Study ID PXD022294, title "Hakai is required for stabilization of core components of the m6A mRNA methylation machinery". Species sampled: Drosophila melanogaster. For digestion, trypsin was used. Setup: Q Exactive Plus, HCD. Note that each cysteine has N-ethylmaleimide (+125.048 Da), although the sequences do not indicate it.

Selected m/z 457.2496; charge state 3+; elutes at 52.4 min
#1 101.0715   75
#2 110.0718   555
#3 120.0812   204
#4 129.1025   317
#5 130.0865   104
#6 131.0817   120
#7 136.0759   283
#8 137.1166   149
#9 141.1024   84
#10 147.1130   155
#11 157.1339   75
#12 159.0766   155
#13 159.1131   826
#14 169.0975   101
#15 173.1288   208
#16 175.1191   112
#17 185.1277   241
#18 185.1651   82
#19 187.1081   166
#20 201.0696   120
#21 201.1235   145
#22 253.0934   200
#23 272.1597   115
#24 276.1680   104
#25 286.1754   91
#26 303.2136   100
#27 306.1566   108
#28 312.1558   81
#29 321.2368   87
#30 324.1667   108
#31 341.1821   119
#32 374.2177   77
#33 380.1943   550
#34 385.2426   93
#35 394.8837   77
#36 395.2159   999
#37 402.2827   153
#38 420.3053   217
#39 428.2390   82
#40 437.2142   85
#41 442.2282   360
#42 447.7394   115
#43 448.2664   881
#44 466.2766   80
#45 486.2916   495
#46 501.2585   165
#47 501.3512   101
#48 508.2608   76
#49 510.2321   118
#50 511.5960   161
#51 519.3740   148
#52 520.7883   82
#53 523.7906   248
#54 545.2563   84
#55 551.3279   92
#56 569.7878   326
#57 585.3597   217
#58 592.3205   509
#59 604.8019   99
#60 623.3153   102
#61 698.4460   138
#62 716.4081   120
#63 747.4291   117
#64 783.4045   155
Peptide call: SVHDALCVVK[+8.0142]R[+10.0083]
Probability correct: 90%
Alternatives: none
Precursor mass error: -2.4 ppm; Explained intensity: 39%; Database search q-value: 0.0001; Organism: Drosophila melanogaster; Residues whose order the peaks leave open: none
Interpreted peaks:
y1: 185.1277
y2: 321.2368
y3: 420.3053
y4: 519.3740
y5: 747.4291
y5^2: 374.2177
y7^2: 466.2766
y8^2: 523.7906
y9^2: 592.3205
y9^3: 395.2159
y10^3: 428.2390
b2: 187.1081
b3: 324.1667
b5: 510.2321
b6: 623.3153
b2-H2O: 169.0975
b3-H2O: 306.1566
a2: 159.1131
internal HDAL: 437.2142
Imm-H: 110.0718